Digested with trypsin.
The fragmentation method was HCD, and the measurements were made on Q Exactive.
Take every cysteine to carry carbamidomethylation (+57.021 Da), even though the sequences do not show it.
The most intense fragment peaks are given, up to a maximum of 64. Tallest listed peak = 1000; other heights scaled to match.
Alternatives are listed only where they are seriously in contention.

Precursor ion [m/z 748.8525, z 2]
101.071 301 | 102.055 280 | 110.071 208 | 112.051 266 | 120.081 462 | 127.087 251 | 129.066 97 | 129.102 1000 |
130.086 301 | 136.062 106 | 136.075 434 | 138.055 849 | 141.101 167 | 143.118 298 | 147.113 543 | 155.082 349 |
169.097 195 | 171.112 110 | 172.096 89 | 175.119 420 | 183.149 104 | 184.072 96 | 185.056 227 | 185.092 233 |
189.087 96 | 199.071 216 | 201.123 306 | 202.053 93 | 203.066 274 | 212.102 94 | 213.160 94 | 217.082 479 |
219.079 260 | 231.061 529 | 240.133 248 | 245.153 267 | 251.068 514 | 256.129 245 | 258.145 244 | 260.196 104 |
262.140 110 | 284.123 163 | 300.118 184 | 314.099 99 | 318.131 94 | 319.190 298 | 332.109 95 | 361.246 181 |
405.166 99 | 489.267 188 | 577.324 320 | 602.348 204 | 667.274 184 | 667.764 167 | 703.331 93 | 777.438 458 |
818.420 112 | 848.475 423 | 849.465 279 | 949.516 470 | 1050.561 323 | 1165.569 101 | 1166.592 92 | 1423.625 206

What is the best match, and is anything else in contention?
DDTDTTASLSETLK
Certainty: 0.99
Other possibilities: -

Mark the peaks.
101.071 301 n/a | 102.055 280 imm. E | 110.071 208 n/a | 112.051 266 n/a | 120.081 462 n/a | 127.087 251 n/a | 129.066 97 n/a | 129.102 1000 y1-H2O |
130.086 301 y1-NH3 | 136.062 106 n/a | 136.075 434 n/a | 138.055 849 n/a | 141.101 167 n/a | 143.118 298 n/a | 147.113 543 y1 | 155.082 349 n/a |
169.097 195 n/a | 171.112 110 n/a | 172.096 89 n/a | 175.119 420 n/a | 183.149 104 n/a | 184.072 96 n/a | 185.056 227 n/a | 185.092 233 n/a |
189.087 96 n/a | 199.071 216 n/a | 201.123 306 n/a | 202.053 93 n/a | 203.066 274 a2 | 212.102 94 n/a | 213.160 94 n/a | 217.082 479 n/a |
219.079 260 n/a | 231.061 529 b2 | 240.133 248 n/a | 245.153 267 n/a | 251.068 514 n/a | 256.129 245 n/a | 258.145 244 n/a | 260.196 104 y2 |
262.140 110 n/a | 284.123 163 n/a | 300.118 184 int(TDT-H2O) | 314.099 99 b3-H2O | 318.131 94 int(TDT) | 319.190 298 n/a | 332.109 95 b3 | 361.246 181 y3 |
405.166 99 n/a | 489.267 188 n/a | 577.324 320 y5 | 602.348 204 n/a | 667.274 184 n/a | 667.764 167 n/a | 703.331 93 n/a | 777.438 458 y7 |
818.420 112 n/a | 848.475 423 y8 | 849.465 279 n/a | 949.516 470 y9 | 1050.561 323 y10 | 1165.569 101 n/a | 1166.592 92 n/a | 1423.625 206 n/a

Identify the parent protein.
phosphoenolpyruvate carboxykinase (ATP) (D9Q98_005714, A0A9D4TML4), residues 60 to 73.

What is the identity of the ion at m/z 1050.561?
What appears at m/z 1050.561 is y10, namely the last 10 residues (TTASLSETLK), charge 1+.